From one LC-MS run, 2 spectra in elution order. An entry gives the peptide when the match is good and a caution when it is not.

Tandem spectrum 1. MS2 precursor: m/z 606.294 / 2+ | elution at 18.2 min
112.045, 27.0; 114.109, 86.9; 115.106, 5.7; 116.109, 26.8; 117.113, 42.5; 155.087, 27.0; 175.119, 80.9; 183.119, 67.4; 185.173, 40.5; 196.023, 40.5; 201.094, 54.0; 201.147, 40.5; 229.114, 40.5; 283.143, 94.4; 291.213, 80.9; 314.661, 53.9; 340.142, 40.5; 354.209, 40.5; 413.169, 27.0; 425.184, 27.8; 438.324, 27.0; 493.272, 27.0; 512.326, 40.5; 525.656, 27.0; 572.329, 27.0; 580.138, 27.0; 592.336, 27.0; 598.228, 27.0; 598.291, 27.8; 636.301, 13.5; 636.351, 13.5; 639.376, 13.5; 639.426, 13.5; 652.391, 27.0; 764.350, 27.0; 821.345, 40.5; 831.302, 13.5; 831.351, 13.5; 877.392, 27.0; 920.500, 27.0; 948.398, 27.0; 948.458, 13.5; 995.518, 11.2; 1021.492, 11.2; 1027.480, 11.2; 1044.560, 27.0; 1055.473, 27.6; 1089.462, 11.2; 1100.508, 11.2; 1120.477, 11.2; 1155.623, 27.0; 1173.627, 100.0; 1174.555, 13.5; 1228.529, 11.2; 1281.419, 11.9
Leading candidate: unassigned

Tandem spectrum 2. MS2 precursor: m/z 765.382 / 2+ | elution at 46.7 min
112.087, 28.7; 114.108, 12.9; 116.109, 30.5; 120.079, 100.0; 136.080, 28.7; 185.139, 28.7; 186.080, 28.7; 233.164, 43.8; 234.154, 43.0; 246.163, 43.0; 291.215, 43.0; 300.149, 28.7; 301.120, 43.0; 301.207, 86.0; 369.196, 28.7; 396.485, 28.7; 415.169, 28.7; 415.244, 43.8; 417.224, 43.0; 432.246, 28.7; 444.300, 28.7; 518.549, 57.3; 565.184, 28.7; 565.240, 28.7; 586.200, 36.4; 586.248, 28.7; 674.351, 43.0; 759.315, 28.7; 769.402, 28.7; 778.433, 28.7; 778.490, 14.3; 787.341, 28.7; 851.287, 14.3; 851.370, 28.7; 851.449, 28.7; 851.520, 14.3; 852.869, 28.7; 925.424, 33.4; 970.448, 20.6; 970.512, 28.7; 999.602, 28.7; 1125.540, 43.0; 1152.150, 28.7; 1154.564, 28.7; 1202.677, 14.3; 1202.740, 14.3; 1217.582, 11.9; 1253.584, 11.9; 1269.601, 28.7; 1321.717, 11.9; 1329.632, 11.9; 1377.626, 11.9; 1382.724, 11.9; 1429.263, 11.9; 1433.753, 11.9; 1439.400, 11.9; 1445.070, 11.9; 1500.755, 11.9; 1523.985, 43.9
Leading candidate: FLDALNSFTQFAR [90%]
PTMs: none | Calculated mass: 1528.7674 Da | Residues the ladder does not order: A4-L5, F8-F11, A12-R13
Annotation:
112.09 immonium R-NH3
120.08 immonium F
233.16 a2
246.16 y2
674.35 b6
769.40 y6
970.45 y8
1154.56 y10
1269.60 y11
1382.72 y12

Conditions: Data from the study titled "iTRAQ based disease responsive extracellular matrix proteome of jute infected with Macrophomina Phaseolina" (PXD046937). Organism(s): Corchorus olitorius. Sample details: run type: fraction series; material: seedling extracellular matrix; extract: CaCl2-extracted cell wall proteins; itraq mix: uninfected control (114), Macrophomina phaseolina infected 24 h (115), 48 h (116), 96 h (117); fraction: SCX fraction 8. Protein cleavage by trypsin. Which instrument? TripleTOF 6600.